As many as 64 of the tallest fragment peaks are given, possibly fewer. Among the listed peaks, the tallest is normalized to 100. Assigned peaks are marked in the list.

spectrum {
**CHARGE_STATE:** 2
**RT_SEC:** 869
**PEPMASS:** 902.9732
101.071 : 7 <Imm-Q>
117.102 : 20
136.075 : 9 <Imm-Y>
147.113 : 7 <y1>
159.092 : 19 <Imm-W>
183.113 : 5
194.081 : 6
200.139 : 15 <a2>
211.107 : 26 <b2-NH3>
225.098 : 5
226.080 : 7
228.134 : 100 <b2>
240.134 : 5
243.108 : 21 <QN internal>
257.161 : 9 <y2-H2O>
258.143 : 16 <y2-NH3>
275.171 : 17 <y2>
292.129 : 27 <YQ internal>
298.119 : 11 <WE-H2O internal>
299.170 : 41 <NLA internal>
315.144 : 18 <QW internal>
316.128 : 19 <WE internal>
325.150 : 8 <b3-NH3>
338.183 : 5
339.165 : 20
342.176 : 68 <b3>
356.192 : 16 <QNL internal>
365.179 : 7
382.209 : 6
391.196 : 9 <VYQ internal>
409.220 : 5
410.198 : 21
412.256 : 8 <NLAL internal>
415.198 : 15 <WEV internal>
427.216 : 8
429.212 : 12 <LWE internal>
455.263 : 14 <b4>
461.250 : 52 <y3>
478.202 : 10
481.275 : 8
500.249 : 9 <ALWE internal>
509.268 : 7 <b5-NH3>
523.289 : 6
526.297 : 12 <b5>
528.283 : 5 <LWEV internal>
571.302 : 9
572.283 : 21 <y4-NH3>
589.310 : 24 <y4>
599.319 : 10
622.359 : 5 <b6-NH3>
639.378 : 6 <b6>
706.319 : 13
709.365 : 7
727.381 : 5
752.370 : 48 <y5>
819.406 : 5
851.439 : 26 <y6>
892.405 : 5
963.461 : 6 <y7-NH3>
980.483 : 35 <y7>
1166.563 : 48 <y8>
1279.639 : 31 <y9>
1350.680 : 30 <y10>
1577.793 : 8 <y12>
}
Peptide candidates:
- VQNLALWEVYQWQK, high, 99%
PTMs: none
Formula: C86H125N21O22
Mass error: +0.6 ppm
Intensity explained: 82%
Precursor neutral mass: 1803.932 Da

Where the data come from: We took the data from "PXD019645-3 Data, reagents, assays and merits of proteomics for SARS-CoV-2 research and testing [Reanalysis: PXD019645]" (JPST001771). The sample: material: cells. The sample was digested using trypsin. Analysis was carried out on Orbitrap Fusion Lumos.